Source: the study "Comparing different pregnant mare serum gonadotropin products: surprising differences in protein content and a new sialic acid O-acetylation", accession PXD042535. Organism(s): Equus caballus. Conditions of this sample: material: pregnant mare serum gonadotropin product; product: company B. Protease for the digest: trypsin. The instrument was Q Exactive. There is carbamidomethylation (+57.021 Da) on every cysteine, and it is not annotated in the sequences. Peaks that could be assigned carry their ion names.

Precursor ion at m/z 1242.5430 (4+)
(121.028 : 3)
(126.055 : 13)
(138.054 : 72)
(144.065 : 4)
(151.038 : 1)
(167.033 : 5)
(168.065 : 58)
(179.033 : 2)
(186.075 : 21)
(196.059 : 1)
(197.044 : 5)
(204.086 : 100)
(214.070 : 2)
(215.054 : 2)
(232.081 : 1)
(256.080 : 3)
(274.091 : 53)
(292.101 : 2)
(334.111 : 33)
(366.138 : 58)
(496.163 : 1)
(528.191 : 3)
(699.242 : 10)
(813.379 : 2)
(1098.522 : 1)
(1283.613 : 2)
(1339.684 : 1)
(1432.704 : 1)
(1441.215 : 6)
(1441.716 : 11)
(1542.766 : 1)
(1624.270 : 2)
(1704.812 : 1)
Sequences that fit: unidentified